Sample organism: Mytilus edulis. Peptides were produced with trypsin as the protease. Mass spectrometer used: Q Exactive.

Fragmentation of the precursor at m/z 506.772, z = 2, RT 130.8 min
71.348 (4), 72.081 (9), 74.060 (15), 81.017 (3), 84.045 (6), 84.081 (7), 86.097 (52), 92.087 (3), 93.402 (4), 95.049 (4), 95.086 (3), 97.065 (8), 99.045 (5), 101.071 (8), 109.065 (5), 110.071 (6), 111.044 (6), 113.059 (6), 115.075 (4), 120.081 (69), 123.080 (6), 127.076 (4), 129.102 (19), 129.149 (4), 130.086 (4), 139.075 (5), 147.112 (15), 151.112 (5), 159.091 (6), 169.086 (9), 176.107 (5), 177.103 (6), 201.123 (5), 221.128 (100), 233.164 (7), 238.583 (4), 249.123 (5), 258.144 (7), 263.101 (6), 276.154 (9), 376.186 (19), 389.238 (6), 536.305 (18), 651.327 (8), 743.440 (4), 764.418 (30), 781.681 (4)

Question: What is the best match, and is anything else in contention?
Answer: TFLDFLEK
Reliability: 99%

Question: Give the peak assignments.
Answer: 74.060 -> a1; 84.045 -> immonium E-H2O; 84.081 -> immonium K-NH3; 86.097 -> immonium L/I; 120.081 -> immonium F; 129.102 -> y1-H2O; 130.086 -> y1-NH3; 147.112 -> y1; 221.128 -> a2; 249.123 -> b2; 258.144 -> y2-H2O; 263.101 -> int DF; 276.154 -> y2; 376.186 -> int FLD; 389.238 -> y3; 536.305 -> y4; 651.327 -> y5; 764.418 -> y6

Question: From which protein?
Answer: MRPP3 (MEDL_52981, A0A8S3UHM4), residues 376 to 383.

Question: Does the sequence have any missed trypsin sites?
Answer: The peptide contains none.